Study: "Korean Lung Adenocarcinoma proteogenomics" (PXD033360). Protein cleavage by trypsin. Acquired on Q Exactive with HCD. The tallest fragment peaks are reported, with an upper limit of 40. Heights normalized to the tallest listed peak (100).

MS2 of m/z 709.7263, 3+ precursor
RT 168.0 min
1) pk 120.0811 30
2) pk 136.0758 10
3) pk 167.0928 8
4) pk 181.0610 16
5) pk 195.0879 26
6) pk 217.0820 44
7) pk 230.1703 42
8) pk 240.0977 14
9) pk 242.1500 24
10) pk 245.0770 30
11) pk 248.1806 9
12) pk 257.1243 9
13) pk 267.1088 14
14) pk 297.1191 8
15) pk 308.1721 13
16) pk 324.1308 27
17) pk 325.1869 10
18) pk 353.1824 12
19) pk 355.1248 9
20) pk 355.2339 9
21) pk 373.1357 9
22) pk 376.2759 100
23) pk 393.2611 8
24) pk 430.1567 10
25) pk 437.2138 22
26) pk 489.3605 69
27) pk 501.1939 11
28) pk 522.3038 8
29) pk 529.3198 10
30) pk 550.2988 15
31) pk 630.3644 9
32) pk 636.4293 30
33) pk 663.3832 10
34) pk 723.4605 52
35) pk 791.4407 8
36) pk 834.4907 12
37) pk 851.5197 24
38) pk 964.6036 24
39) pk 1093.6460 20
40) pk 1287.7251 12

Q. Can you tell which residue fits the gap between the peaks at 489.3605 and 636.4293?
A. Spacing 147.0688 -> phenylalanine (F), residue mass 147.0684.

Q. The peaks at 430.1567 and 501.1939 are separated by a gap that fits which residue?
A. gap=71.0372; residue=alanine (A); residue mass=71.0371

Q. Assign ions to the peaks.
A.
mz,ion
376.28,y1
489.36,y2
636.43,y3
723.46,y4
851.52,y5
964.60,y6
1093.65,y7
1287.73,y9
245.08,b2
373.14,b3
430.16,b4
501.19,b5
834.49,y5-NH3
355.12,b3-H2O
217.08,a2
167.09,GH-CO internal
195.09,GH internal
242.15,LQ internal
257.12,QGA internal
267.11,HE internal
308.17,LGH internal
324.13,GHE internal
355.23,GALL internal
437.21,LGHE internal
120.08,immonium F
230.17,cleaved tag

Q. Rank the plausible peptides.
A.
- DEQGALLLGHELQSFLK[+229.1629], 99%